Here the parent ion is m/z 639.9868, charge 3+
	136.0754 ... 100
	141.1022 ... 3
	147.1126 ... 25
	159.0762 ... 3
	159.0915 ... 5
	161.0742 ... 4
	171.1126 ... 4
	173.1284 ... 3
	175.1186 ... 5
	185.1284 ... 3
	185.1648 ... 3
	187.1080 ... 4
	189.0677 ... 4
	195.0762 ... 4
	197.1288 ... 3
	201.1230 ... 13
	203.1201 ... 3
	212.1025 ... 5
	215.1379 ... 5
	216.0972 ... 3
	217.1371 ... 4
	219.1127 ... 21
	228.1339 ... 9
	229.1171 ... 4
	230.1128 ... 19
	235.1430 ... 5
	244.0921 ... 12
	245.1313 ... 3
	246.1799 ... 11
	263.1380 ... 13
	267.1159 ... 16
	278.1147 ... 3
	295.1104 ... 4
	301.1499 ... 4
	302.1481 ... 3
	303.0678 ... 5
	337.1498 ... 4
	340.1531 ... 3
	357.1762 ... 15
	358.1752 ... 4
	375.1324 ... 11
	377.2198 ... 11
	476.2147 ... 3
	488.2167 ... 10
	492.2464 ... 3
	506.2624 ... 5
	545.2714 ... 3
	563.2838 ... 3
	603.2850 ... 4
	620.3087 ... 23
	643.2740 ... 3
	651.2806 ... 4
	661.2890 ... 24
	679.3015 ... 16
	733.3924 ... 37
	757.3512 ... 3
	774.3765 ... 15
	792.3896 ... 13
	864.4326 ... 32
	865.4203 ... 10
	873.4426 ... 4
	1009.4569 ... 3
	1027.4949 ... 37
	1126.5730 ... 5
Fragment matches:
imm. Y	136.0754
y1	147.1126
internal-TG	159.0762
internal-GL	171.1126
b2-18	212.1025
internal-NE-28	216.0972
internal-ML-28	217.1371
internal-LN	228.1339
b2	230.1128
internal-VY-28	235.1430
internal-NE	244.0921
internal-ML	245.1313
y2	246.1799
internal-VY	263.1380
internal-YM-28	267.1159
internal-GYG	278.1147
internal-YM	295.1104
b3	301.1499
y5-17^2	302.1481
internal-LNE	357.1762
internal-NEM	375.1324
y3	377.2198
internal-MLNE	488.2167
y4	506.2624
y5-17	603.2850
y5	620.3087
b7-18	661.2890
b7	679.3015
y6	733.3924
b8-18	774.3765
b8	792.3896
y7	864.4326
b9-18	873.4426
y8	1027.4949
y9	1126.5730
Assignment: TQATGYGLVYMLNEMVK [99%]
Modifications: none; Error: +0.5 ppm; Intensity explained: 79%; Bond coverage: 12 of 16; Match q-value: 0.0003; Precursor neutral mass: 1916.939 Da

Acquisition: The sample: organism: human gut metagenome; material: feces. Proteins were proteolysed with trypsin. Which instrument? Q Exactive HF.